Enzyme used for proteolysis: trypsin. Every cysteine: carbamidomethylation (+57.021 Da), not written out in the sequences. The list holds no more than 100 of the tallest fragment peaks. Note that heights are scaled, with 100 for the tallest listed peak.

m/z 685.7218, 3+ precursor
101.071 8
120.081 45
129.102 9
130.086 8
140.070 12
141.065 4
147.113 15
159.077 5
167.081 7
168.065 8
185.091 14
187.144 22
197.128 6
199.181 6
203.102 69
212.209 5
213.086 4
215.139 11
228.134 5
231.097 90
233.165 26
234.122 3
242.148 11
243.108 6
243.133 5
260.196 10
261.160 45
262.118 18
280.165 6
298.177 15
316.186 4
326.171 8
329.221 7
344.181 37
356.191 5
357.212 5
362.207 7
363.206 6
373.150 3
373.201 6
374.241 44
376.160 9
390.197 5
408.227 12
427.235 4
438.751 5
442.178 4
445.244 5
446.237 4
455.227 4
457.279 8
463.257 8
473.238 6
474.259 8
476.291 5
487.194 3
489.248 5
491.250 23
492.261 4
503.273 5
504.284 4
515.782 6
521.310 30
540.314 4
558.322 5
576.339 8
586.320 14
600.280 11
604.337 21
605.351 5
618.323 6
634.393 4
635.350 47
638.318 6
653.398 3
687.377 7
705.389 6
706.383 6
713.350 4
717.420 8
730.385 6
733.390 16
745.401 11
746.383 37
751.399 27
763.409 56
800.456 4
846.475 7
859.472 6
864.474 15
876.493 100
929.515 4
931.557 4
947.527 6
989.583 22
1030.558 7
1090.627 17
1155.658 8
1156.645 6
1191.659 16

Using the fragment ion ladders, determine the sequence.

Taking the precursor at m/z 685.7218 with its charge of 3+, we get a neutral mass of 2054.144 Da.

y ions in order from the C-terminus, measured from water plus a proton (19.018):
y1 147.113: +128.095 = K
y2 260.196: +113.083 = L/I
y3 374.241: +114.045 = N
y4 521.310: +147.069 = F
y5 635.350: +114.040 = N
y6 763.409: +128.059 = Q
y7 876.493: +113.084 = L/I
y8 989.583: +113.090 = L/I
y9 1090.627: +101.044 = T
y10 1191.659: +101.032 = T
Remainder from the last y ion to MH+: 863.49 = a gap of unknown composition

b fragments, read from the N-terminus, starting with one proton (1.007):
b2 231.097: +230.090 = perhaps E + T, or M + V (order unknown)
b3 344.181: +113.084 = L/I
b4 491.250: +147.069 = F
b5 604.337: +113.087 = L/I
b6 751.399: +147.062 = F
b7 864.474: +113.075 = L/I

From these steps alone: [230.090]LFLFLTTLLQNFNLK. Leu and Ile weigh the same, so both are written L.

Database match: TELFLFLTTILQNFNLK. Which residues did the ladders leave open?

The gap of 230.090 is TE, calculated 230.090.
Whole peptide: calculated 2054.145 Da, measured 2054.144.

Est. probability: 99%
Peak assignments:
mz,ion
876.49,y7
231.10,b2
203.10,a2
763.41,y6
635.35,y5
261.16,y4(2+)
120.08,imm(F)
374.24,y3
344.18,b3
746.38,y6-NH3
521.31,y4
751.40,b6
491.25,b4
989.58,y8
187.14,LT-CO internal
604.34,b5
262.12,NF internal
1090.63,y9
1191.66,y10
733.39,b6-H2O
147.11,y1
864.47,b7
586.32,b5-H2O
408.23,FLF internal
215.14,LT internal
242.15,LQ internal
260.20,y2
129.10,y1-H2O
376.16,NFN internal
101.07,imm(Q)
576.34,a5
130.09,y1-NH3
463.26,a4
717.42,y12-H2O(2+)
326.17,b3-H2O
846.48,b7-H2O
362.21,FLT internal
197.13,LT-H2O internal
859.47,y7-NH3
243.11,QN internal
947.53,b8-H2O
618.32,y5-NH3
473.24,b4-H2O
357.21,y3-NH3
356.19,LQN internal
228.13,NL internal
438.75,y7(2+)
489.25,NFNL internal
243.13,EL internal
316.19,a3
213.09,b2-H2O
504.28,y4-NH3
234.12,NF-CO internal